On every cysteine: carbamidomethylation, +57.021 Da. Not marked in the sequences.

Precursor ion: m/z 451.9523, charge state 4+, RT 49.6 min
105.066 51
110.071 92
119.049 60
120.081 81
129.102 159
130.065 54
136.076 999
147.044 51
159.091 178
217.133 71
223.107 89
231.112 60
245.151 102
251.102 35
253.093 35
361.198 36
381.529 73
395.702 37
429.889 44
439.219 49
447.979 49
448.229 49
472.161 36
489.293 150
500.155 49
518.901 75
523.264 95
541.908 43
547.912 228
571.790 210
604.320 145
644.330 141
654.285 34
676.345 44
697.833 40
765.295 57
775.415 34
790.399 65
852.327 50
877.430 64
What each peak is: 489.29 y3; 245.15 y3 2+; 604.32 y4; 790.40 y5; 395.70 y5 2+; 877.43 y6; 439.22 y6 2+; 523.26 y8 2+; 571.79 y9 2+; 381.53 y9 3+; 697.83 y11 2+; 518.90 y12 3+; 547.91 y13 3+; 251.10 b2; 129.10 y1-H2O; 223.11 a2; 253.09 int. DH; 500.16 int. SCDH; 654.29 int. PPASWD; 110.07 imm(H); 136.08 imm(Y); 159.09 imm(W)
Leading candidate: YSCDHPPASWDWRK, probability 99%
Formula: C81H109N23O23S | Theoretical neutral mass: 1803.7787 Da | Precursor error: +0.8 ppm | Share of listed intensity explained: 75% | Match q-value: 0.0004

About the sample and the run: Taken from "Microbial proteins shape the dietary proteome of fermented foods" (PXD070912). Bead-beating lysis in 5% SDS, S-Trap digestion with trypsin, 1 µg peptides on 75 cm PepMap C18 nanoLC, 140 min gradient, Orbitrap Exploris 480 DDA top-15. Experimental condition: material: tempeh; extract: SDS lysate, S-Trap tryptic peptides. The peptides result from digestion with trypsin. These are HCD spectra acquired on Orbitrap Exploris 480.